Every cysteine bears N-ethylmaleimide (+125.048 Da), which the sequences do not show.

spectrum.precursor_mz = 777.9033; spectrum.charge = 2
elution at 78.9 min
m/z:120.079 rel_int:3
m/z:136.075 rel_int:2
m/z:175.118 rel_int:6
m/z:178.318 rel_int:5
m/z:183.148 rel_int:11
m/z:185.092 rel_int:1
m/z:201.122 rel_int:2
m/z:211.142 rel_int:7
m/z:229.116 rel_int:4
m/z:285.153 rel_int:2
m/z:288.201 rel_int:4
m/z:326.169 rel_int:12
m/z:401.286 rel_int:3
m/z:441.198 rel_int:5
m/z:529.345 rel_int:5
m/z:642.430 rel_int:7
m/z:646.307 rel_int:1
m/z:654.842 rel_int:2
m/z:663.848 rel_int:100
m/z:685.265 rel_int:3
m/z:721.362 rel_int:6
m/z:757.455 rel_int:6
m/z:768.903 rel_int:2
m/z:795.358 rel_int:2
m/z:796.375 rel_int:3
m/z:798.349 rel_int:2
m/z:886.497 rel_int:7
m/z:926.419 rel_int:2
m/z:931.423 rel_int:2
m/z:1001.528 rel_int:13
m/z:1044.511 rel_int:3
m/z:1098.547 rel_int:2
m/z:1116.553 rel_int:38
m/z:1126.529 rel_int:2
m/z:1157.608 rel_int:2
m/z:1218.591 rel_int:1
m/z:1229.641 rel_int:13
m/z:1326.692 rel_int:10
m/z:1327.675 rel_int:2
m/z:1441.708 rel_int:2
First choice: IDPLDDEDIQILR
P(correct): 0.99
Calculated mass: 1553.7937 Da | Cleavages seen: 12 of 12 | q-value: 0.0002 | Stretches of unproven order: none
Labelled peaks:
175.118: y1
183.148: int(PL-CO)
201.122: a2
211.142: int(PL)
229.116: b2
288.201: y2
326.169: b3
401.286: y3
441.198: int(DPLD)
529.345: y4
642.430: y5
654.842: y11-H2O²⁺
663.848: y11²⁺
685.265: int(PLDDED)
721.362: y12²⁺
757.455: y6
768.903: parent-H2O²⁺
798.349: b7
886.497: y7
1001.528: y8
1098.547: y9-H2O
1116.553: y9
1229.641: y10
1326.692: y11
1441.708: y12

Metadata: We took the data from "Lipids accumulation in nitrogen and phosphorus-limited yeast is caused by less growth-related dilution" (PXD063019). The study covers Yarrowia lipolytica and Rhodotorula toruloides. The sample: strain: IFO0880; material: cells; method: label-free data-dependent acquisition, Orbitrap Fusion Lumos. Digestion protease: trypsin. Fragmented using HCD.